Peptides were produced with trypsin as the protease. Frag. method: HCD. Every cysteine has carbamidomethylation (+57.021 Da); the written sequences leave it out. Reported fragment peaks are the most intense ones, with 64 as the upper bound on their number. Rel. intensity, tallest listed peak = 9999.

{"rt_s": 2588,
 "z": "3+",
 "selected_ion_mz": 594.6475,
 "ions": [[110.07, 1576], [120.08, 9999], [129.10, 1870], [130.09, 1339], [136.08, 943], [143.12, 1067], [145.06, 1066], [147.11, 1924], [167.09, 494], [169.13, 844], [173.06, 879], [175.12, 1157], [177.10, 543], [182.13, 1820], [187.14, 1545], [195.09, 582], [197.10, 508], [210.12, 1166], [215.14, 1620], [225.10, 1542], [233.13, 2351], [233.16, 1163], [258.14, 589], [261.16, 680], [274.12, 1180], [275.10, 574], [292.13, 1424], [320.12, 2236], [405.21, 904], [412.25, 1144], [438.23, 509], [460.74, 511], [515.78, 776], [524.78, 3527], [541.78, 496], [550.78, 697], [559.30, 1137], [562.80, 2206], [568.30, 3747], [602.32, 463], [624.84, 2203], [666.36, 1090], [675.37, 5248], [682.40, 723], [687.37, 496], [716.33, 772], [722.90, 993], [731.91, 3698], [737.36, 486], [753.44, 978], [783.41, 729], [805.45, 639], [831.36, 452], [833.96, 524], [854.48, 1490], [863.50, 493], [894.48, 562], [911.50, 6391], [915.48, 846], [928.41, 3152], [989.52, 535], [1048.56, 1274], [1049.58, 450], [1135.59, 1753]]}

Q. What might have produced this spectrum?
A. N(+0.98)GFLTISHGTANRPPAK
Est. probability: 99%

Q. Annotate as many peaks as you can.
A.
110.07 → immonium H
120.08 → immonium F
129.10 → y1-H2O
130.09 → y1-NH3
145.06 → a2
147.11 → y1
167.09 → internal HG-CO
173.06 → b2
187.14 → internal LT-CO
195.09 → internal HG
197.10 → internal SH-CO
215.14 → internal LT
225.10 → internal SH
233.16 → internal FL-CO
261.16 → internal FL
292.13 → a3
320.12 → b3
412.25 → y4
515.78 → y10-H2O(2+)
524.78 → y10(2+)
559.30 → y11-H2O(2+)
568.30 → y11(2+)
624.84 → y12(2+)
666.36 → y13-H2O(2+)
675.37 → y13(2+)
682.40 → y6
722.90 → y14-H2O(2+)
731.91 → y14(2+)
753.44 → y7
854.48 → y8
894.48 → y9-NH3
911.50 → y9
1048.56 → y10
1135.59 → y11

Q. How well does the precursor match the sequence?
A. We calculate m/z 594.6480, so the error is -0.8 ppm.

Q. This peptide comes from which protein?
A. Arf-GAP with SH3 domain, ANK repeat and PH domain-containing protein 2 (ASAP2, O43150), residues 332 to 348.

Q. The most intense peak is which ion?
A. m/z 120.08, ion immonium F, the immonium ion of phenylalanine.

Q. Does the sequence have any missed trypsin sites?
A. No site was missed.